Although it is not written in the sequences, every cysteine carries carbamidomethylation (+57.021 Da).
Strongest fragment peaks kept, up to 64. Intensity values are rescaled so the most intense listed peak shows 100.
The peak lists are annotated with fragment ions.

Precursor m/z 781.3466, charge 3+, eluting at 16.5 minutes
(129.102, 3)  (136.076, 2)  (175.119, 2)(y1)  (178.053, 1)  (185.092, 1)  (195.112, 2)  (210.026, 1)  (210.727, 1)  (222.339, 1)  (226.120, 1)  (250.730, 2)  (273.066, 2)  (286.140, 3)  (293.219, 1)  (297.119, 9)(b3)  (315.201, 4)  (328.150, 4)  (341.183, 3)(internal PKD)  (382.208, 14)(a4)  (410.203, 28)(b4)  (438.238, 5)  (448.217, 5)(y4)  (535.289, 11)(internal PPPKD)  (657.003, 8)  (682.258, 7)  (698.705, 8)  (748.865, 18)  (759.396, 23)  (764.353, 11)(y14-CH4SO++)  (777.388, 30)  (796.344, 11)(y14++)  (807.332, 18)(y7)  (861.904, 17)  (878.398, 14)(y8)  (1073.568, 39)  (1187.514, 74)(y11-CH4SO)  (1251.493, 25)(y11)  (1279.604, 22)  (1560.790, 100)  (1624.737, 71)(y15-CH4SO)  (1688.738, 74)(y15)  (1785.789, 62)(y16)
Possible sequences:
  (-17.03)-QNAIM(+15.99)PPPKDPEM(+15.99)ATEEESGR (prob. 0.99)
Elemental formula: C96H152N26O38S2
Theoretical neutral mass: 2341.0202 Da
Precursor error: -1.0 ppm
Intensity explained: 58%
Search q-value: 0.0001
From protein: Uncharacterized protein (CHLRE_03g171100v5, A0A2K3DX26)
Residues: 169-189
Residues whose order the peaks leave open: Q1-A3, P8-D10, P11-M13, T15-E17, E18-G20

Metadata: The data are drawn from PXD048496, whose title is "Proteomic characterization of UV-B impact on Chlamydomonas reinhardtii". Sample origin: Chlamydomonas reinhardtii. The study examines how UV-B exposure changes the proteome of the green alga Chlamydomonas reinhardtii, with attention to photoprotection and light-harvesting complex proteins. Cells were exposed to UV-B or kept under a UV-B-blocking filter, both under dim white light, for 16 h, in three biological replicates each. Conditions of this sample: material: cells, membrane-enriched pellet; treatment: UV-B; time: 16 h; medium: High Salt Medium. Enzyme used for proteolysis: trypsin. Instrument for these spectra: Q Exactive HF.